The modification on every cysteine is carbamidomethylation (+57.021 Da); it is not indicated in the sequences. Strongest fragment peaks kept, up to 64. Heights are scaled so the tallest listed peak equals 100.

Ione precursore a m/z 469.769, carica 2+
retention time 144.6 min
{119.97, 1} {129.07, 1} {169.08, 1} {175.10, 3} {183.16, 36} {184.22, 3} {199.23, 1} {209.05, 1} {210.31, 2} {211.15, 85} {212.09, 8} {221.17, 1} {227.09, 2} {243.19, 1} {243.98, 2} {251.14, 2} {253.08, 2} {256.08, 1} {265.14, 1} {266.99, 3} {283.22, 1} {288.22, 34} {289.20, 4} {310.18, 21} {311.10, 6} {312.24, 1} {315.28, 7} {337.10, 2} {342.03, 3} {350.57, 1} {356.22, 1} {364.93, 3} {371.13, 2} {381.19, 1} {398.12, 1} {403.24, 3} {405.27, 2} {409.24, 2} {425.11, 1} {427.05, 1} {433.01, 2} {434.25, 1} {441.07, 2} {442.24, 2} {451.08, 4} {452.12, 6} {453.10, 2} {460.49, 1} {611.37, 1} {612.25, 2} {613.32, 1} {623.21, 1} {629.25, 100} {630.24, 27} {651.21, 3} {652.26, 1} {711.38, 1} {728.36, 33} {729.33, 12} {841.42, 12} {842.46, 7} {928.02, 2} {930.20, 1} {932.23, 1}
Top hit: PLVPEDLR
Estimated probability: 99%
Mods: none
Intensity explained: 80%
Bond coverage: 6 of 7
Taxon: Mus musculus
Neutral mass: 937.523 Da
Peptide ends: one end was not made by the enzyme
Labelled peaks:
* 175.10 = y1
* 183.16 = a2
* 211.15 = b2
* 288.22 = y2
* 310.18 = b3
* 315.28 = y5^2
* 364.93 = y6^2
* 403.24 = y3
* 629.25 = y5
* 630.24 = y5 13C
* 651.21 = b6
* 652.26 = b6 13C
* 728.36 = y6
* 729.33 = y6 13C
* 841.42 = y7
* 842.46 = y7 13C

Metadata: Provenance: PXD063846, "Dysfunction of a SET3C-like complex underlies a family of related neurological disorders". The material is from Mus musculus. Experimental condition: material: cells; treatment: bait: wild-type EGFP-ANKRD11. Proteins were digested with trypsin. Fragmentation by HCD. MS2 resolution: low (0.5 m/z tolerance).